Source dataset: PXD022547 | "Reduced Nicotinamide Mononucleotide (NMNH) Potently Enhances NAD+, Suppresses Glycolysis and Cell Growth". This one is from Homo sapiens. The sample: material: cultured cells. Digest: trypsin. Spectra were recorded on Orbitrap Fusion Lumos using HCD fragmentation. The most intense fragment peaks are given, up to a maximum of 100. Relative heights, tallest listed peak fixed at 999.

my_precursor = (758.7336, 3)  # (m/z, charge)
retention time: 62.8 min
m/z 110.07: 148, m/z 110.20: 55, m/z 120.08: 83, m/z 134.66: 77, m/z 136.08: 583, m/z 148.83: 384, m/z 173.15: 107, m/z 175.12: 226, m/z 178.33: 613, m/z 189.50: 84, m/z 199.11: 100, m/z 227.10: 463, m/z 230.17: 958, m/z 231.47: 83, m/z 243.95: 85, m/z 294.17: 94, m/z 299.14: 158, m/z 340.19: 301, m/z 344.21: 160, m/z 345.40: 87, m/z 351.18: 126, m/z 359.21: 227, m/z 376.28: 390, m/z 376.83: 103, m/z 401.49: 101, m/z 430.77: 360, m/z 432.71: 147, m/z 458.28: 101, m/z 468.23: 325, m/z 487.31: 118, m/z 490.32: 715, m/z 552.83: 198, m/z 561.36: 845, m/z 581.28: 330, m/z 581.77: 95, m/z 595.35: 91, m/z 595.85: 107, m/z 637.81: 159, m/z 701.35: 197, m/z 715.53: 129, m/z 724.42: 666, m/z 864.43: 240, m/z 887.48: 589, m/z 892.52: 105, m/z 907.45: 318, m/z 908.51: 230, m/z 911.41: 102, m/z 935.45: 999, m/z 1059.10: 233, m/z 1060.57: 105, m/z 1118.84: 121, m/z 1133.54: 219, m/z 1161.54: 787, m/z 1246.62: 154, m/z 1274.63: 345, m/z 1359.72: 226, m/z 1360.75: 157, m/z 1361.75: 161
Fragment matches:
935.45,b7
230.17,tag ion
561.36,y3
1161.54,b9
490.32,y2
724.42,y4
887.48,y5
136.08,Y immonium
227.10,internal PE
376.28,y1
1274.63,b10
581.28,b9(2+)
468.23,b7(2+)
340.19,internal PEL
701.35,b5
637.81,b10(2+)
110.07,H immonium
432.71,b6(2+)
351.18,b5(2+)
199.11,internal PE-CO
294.17,b2
120.08,F immonium
Peptide call: RHPYFYAPELLYYANK(+229.16)
Confidence: secure
Theoretical neutral mass: 2273.1836 Da; Error: -2.0 ppm; Explained intensity: 60%; Organism: Bos taurus; Measured neutral mass: 2273.179 Da